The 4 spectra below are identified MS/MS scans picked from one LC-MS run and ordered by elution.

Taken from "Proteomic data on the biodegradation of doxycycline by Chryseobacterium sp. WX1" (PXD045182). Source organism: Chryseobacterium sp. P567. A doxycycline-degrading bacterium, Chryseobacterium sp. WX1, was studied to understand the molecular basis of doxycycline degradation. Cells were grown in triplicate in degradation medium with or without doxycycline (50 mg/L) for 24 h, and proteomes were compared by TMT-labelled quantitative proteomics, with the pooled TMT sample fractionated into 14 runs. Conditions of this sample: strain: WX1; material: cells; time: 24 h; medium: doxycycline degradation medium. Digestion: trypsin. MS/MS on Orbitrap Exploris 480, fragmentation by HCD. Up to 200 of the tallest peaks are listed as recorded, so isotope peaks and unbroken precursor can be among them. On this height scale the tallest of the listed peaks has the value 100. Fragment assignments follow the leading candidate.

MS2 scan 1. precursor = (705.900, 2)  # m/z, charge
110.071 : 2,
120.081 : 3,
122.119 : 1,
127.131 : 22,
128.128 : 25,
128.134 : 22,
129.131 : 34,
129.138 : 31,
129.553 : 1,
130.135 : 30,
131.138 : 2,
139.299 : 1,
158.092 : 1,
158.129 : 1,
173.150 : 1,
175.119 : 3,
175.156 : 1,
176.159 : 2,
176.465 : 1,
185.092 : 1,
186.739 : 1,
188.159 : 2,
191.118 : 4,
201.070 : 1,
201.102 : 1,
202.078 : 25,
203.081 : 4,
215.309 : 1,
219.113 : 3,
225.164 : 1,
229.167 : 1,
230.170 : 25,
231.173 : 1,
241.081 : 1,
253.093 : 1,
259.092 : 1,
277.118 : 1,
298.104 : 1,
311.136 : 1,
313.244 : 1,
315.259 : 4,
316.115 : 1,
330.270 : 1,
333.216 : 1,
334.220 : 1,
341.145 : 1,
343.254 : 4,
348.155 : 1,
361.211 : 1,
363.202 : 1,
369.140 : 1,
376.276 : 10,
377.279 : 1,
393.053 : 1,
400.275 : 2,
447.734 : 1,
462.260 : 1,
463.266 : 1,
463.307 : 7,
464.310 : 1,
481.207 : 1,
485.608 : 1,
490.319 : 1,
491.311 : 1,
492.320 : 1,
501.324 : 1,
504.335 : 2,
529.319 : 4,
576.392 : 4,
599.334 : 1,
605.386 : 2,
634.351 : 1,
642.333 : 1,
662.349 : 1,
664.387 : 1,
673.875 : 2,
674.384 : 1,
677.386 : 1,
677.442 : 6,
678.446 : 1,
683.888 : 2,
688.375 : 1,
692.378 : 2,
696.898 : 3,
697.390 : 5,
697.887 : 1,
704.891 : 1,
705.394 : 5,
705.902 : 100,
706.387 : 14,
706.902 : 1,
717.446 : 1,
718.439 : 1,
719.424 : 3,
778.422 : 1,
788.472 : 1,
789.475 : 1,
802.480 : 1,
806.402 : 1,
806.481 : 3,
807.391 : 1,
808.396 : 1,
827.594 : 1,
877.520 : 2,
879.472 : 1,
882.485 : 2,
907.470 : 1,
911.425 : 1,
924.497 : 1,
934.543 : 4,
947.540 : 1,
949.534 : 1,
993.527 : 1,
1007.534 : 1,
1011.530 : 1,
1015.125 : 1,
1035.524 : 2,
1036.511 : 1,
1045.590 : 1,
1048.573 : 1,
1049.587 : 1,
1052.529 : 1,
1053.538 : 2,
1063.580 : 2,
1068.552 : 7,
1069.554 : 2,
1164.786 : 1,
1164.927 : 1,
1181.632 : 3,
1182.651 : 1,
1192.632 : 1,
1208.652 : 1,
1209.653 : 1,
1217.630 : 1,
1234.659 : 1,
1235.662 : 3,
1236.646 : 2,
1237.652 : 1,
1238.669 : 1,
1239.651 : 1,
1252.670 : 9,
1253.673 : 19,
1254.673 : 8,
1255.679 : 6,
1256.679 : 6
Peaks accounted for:
376.276	y1 +K[TMT6plex]
504.335	y2 +Q
605.386	y3 +T
719.424	y4 +N
882.485	y5 +Y
1011.530	y6 +E
1068.552	y7 +G
343.254	b1 +[TMT6plex]-I
400.275	b2 +G
529.319	b3 +E
692.378	b4 +Y
907.470	b6 +NT
1035.524	b7 +Q
993.527	y6-18
315.259	a1
501.324	a3
664.387	a4
879.472	a6
1007.534	a7
696.898	precursor-18^2
697.390	precursor-17^2
705.902	precursor^2
230.170	intact tag
127.131	reporter ion
128.128	reporter ion
128.134	reporter ion
129.131	reporter ion
129.138	reporter ion
130.135	reporter ion
131.138	reporter ion
231.173	intact tag 13C
377.279	y1 13C
697.887	precursor-17^2 13C
1069.554	y7 13C
Proposed peptide: [TMT6plex]-IGEYNTQK[TMT6plex] (confidence 0.99)
Explained intensity: 62% | Cleavages seen: 7 of 7

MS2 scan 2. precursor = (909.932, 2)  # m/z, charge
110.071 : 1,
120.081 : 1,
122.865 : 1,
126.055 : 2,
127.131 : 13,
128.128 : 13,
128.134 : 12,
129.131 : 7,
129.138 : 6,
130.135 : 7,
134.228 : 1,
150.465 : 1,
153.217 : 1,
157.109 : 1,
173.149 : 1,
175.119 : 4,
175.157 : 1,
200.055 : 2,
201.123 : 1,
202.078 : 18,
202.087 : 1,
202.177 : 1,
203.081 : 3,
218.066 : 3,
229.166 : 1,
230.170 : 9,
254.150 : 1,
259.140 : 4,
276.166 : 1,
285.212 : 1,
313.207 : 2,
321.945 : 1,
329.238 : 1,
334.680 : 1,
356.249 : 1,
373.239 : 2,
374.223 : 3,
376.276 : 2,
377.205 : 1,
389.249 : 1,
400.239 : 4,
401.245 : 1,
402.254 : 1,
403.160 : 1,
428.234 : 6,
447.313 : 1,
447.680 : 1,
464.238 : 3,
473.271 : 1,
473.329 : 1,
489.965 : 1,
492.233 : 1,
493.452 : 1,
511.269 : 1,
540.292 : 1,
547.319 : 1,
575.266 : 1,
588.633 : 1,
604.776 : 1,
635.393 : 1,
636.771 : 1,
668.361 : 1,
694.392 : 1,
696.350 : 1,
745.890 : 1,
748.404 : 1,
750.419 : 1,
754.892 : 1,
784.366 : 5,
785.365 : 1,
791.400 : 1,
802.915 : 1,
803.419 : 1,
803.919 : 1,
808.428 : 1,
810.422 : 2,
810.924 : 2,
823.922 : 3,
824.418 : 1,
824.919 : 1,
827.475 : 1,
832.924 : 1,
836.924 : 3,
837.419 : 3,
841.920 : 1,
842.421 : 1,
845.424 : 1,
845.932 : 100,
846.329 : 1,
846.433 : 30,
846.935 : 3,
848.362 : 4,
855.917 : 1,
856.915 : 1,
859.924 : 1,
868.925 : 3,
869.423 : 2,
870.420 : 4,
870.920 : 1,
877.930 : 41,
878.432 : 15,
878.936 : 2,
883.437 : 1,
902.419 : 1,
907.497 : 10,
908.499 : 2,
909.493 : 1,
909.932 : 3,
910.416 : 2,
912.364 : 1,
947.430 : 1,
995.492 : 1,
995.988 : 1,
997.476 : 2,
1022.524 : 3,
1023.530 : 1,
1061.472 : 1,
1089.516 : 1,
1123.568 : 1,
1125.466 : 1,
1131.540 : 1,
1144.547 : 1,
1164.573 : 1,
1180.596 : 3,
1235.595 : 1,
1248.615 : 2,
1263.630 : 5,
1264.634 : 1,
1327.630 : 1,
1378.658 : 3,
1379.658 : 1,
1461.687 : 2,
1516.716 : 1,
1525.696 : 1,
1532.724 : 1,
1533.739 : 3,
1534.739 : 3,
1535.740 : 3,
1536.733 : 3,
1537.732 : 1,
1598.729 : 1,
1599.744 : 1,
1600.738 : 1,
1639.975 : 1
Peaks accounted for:
175.119	y1 +R
276.166	y2 +T
389.249	y3 +L
547.319	y5 +GT
694.392	y6 +F
808.428	y7 +N
907.497	y8 +V
1022.524	y9 +D
1123.568	y10 +T
1180.596	y11 +G
1327.630	y12 +M[Oxidation]
377.205	b1 +[TMT6plex]-M[Oxidation]
492.233	b2 +D
912.364	b6
1125.466	b8 +VN
157.109	y1-18
259.140	y2-17
473.271	y4-17
791.400	y7-17
1263.630	y12-64
1378.658	y13-64
428.234	b2-64
575.266	b3-64
848.362	b6-64
947.430	b7-64
1061.472	b8-64
1525.696	b12-18
464.238	a2
877.930	precursor-64^2
909.932	precursor^2
120.081	Imm-F
230.170	intact tag
127.131	reporter ion
128.128	reporter ion
128.134	reporter ion
129.131	reporter ion
129.138	reporter ion
130.135	reporter ion
878.432	precursor-64^2 13C
878.936	precursor-64^2 13C2
908.499	y8 13C
1023.530	y9 13C
1264.634	y12-64 13C
1379.658	y13-64 13C
Proposed peptide: [TMT6plex]-M[Oxidation]DM[Oxidation]GTDVNFGTLTR (confidence 0.90)
Explained intensity: 42% | Cleavages seen: 12 of 13

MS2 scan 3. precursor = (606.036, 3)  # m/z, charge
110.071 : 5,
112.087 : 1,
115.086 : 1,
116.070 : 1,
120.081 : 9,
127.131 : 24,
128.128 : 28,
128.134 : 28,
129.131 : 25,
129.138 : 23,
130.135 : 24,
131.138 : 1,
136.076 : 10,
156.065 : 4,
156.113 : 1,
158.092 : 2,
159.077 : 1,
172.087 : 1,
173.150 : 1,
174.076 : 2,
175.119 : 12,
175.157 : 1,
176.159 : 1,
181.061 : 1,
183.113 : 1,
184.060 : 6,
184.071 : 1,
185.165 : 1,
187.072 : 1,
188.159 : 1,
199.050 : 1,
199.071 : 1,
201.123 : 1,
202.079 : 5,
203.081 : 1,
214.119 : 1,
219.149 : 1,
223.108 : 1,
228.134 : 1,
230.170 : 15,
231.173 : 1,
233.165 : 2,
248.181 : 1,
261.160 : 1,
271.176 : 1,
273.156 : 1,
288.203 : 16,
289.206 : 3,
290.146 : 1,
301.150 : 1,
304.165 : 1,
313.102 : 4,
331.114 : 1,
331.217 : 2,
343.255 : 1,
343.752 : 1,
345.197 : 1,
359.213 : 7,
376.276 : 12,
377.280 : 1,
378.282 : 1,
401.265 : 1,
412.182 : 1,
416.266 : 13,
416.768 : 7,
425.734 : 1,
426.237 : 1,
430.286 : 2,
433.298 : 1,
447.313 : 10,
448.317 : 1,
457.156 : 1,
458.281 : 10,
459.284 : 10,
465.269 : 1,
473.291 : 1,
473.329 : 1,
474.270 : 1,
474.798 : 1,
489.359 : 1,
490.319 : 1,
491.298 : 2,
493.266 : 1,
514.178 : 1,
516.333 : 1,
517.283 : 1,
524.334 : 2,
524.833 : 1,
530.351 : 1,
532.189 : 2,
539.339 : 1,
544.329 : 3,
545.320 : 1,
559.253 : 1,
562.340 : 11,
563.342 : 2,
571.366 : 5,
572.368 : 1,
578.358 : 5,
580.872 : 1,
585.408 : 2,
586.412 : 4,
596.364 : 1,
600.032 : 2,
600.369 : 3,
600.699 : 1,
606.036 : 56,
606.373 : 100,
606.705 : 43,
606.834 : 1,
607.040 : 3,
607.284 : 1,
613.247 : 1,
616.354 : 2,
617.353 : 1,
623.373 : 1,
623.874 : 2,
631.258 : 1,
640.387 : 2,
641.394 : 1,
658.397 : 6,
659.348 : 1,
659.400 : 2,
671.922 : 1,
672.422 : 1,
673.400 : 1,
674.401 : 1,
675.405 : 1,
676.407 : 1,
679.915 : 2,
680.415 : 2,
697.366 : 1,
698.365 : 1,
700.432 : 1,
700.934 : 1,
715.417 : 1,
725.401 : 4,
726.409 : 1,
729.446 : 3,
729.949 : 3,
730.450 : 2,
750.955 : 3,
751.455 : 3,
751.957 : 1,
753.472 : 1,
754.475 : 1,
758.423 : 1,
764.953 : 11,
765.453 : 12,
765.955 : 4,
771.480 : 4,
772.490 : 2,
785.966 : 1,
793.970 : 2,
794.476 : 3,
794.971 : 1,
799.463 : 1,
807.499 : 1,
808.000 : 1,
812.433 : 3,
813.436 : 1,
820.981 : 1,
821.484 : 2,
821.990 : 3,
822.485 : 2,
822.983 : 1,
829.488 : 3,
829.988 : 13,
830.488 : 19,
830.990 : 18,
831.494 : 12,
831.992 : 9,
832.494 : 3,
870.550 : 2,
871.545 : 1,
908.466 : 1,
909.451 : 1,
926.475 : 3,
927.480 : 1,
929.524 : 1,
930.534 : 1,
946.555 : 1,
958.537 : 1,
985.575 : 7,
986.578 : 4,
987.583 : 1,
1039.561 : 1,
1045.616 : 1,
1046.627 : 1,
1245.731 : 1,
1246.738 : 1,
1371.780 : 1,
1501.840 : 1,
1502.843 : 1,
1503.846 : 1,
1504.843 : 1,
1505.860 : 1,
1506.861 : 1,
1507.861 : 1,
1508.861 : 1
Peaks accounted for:
175.119	y1 +R
288.203	y2 +L
474.270	y4 +GE
416.266	y5^2 +K[TMT6plex]
946.555	y6 +D
1045.616	y7 +V
1245.731	y9 +SL
623.373	y9^2
679.915	y10^2 +I
729.446	y11^2 +V
359.213	b1 +[TMT6plex]-E
458.281	b2 +V
571.366	b3 +I
658.397	b4 +S
771.480	b5 +L
870.550	b6 +V
985.575	b7 +D
671.922	b8^2 +K[TMT6plex]
700.432	b9^2 +G
764.953	b10^2 +E
158.092	y1-17
271.176	y2-17
929.524	y6-17
465.269	y6-17^2
640.387	b4-18
753.472	b5-18
331.217	a1
430.286	a2
600.032	precursor-18^3
606.036	precursor^3
544.329	int. K[TMT6plex]GE
112.087	Imm-R-17
230.170	intact tag
127.131	reporter ion
128.128	reporter ion
128.134	reporter ion
129.131	reporter ion
129.138	reporter ion
130.135	reporter ion
131.138	reporter ion
231.173	intact tag 13C
289.206	y2 13C
416.768	y5^2 13C
572.368	b3 13C
600.369	precursor-18^3 13C
600.699	precursor-18^3 13C2
606.373	precursor^3 13C
606.705	precursor^3 13C2
607.040	precursor^3 13C3
623.874	y9^2 13C
641.394	b4-18 13C
659.400	b4 13C
672.422	b8^2 13C
680.415	y10^2 13C
700.934	b9^2 13C
729.949	y11^2 13C
730.450	y11^2 13C2
754.475	b5-18 13C
765.453	b10^2 13C
765.955	b10^2 13C2
772.490	b5 13C
930.534	y6-17 13C
986.578	b7 13C
987.583	b7 13C2
1046.627	y7 13C
1246.738	y9 13C
Proposed peptide: [TMT6plex]-EVISLVDK[TMT6plex]GELR (confidence 0.99)
Explained intensity: 64% | Cleavages seen: 11 of 11

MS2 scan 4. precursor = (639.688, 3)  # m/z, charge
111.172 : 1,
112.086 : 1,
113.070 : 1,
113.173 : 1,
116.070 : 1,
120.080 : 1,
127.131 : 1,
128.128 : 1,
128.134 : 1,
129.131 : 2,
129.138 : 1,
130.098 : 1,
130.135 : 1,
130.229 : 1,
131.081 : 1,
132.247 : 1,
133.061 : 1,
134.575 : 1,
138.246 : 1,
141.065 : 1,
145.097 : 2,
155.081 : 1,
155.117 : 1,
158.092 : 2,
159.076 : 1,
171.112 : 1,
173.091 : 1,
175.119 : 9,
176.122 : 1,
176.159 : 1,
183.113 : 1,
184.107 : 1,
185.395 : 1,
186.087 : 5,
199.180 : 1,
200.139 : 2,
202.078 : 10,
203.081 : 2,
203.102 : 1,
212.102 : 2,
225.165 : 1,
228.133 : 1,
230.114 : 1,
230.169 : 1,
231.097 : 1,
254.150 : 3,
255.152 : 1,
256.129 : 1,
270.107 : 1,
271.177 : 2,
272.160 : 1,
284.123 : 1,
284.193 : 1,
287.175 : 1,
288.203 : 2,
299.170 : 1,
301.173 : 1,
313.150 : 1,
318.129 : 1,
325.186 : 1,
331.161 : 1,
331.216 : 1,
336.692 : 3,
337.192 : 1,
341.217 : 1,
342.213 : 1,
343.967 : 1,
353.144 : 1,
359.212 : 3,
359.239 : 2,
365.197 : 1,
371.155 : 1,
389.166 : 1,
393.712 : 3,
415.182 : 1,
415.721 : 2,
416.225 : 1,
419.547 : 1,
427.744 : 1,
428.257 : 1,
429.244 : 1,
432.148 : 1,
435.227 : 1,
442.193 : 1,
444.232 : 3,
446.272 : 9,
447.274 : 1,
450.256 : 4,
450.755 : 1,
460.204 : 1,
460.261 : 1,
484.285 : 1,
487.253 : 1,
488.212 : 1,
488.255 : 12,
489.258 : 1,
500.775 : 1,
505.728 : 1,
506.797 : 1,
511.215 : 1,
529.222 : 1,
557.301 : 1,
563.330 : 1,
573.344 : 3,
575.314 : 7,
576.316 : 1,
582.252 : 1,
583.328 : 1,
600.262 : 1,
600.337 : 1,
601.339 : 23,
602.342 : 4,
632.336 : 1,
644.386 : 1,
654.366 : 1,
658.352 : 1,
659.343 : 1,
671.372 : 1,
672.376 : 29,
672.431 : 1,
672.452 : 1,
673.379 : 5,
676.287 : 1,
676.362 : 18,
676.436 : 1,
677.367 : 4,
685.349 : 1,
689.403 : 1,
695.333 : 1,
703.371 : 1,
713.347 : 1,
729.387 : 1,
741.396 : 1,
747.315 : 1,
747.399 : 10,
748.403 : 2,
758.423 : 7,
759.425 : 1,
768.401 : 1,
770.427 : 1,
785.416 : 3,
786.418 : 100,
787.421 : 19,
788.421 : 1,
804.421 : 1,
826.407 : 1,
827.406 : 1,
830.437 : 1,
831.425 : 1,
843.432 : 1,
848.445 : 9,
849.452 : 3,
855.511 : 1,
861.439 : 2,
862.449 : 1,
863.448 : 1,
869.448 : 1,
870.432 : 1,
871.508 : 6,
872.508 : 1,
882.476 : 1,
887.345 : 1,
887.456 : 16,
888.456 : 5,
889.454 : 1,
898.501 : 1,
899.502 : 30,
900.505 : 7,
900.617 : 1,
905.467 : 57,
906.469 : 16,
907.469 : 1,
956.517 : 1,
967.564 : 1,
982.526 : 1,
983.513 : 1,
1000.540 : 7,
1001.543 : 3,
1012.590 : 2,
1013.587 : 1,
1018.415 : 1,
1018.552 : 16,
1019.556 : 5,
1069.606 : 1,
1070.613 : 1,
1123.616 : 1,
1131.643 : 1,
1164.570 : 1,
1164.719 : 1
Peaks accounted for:
175.119	y1 +R
288.203	y2 +I
359.239	y3 +A
446.272	y4 +S
575.314	y5 +E
676.362	y6 +T
747.399	y7 +A
848.445	y8 +T
905.467	y9 +G
1018.552	y10 +I
1131.643	y11 +I
359.212	b1 +[TMT6plex]-E
488.255	b2 +E
601.339	b3 +I
672.376	b4 +A
786.418	b5 +N
899.502	b6 +I
1012.590	b7 +I
1069.606	b8 +G
158.092	y1-17
271.177	y2-17
342.213	y3-17
428.257	y4-18
429.244	y4-17
557.301	y5-18
658.352	y6-18
729.387	y7-18
365.197	y7-18^2
830.437	y8-18
831.425	y8-17
415.721	y8-18^2
887.456	y9-18
444.232	y9-18^2
1000.540	y10-18
500.775	y10-18^2
583.328	b3-18
654.366	b4-18
768.401	b5-18
882.476	b6-17
331.216	a1
460.261	a2
573.344	a3
644.386	a4
758.423	a5
871.508	a6
131.081	int. GT-28
141.065	int. GT-18
145.097	int. TA-28
155.081	int. TA-18
159.076	int. GT
171.112	int. IG
173.091	int. TA
186.087	int. AN
200.139	int. NI-28
203.102	int. TE-28
212.102	int. GTA-18
228.133	int. NI
230.114	int. GTA
231.097	int. TE
254.150	int. IGT-18
272.160	int. IGT
299.170	int. IAN
318.129	int. TES
331.161	int. GTAT
341.217	int. NII
389.166	int. ATES
112.086	Imm-R-17
230.169	intact tag
127.131	reporter ion
128.128	reporter ion
128.134	reporter ion
129.131	reporter ion
129.138	reporter ion
130.135	reporter ion
176.122	y1 13C
255.152	int. IGT-18 13C
416.225	y8-18^2 13C
447.274	y4 13C
489.258	b2 13C
576.316	y5 13C
602.342	b3 13C
673.379	b4 13C
677.367	y6 13C
748.403	y7 13C
759.425	a5 13C
787.421	b5 13C
788.421	b5 13C2
849.452	y8 13C
872.508	a6 13C
888.456	y9-18 13C
889.454	y9-18 13C2
900.505	b6 13C
906.469	y9 13C
907.469	y9 13C2
1001.543	y10-18 13C
1013.587	b7 13C
1019.556	y10 13C
1070.613	b8 13C
Proposed peptide: [TMT6plex]-EEIANIIGTATESAIR (confidence 0.99)
Explained intensity: 87% | Cleavages seen: 15 of 15